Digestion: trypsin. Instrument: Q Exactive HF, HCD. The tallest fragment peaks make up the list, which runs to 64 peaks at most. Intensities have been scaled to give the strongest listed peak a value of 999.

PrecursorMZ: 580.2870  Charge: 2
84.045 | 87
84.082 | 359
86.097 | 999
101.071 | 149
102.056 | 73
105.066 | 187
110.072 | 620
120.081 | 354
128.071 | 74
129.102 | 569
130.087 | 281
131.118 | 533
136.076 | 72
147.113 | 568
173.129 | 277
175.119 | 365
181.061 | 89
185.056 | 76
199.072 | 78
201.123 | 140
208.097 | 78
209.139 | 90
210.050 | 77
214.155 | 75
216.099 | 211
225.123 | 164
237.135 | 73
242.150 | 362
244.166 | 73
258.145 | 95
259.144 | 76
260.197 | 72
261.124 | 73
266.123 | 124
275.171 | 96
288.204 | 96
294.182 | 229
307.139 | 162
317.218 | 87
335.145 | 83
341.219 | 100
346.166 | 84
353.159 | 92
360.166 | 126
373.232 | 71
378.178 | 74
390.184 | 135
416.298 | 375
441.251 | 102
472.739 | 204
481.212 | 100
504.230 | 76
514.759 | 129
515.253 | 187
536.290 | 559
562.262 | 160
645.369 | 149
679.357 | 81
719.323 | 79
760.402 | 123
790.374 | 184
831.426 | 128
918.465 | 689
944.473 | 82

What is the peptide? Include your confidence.
1. SQHQTHFFK (confident, 99%)

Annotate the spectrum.
  110.07 immonium H
  129.10 y1-H2O+
  147.11 y1+
  84.08 immonium K-NH3
  120.08 immonium F
  130.09 y1-NH3+
  294.18 y2+
  216.10 b2+
  472.74 y7++
  101.07 immonium Q
  360.17 b6++
  441.25 y3+
  481.21 b4+
  353.16 b3+
  84.05 immonium Q-NH3
  335.15 b3-H2O+
  944.47 y7+
  679.36 y5+
  719.32 b6+
  199.07 b2-NH3+
  504.23 HQTH internal

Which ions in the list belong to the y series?
y1, y2, y3, y5 and y7.

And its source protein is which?
Large ribosomal subunit protein uL18m (mrpl-18, P34378, Caenorhabditis elegans), residues 119 to 127.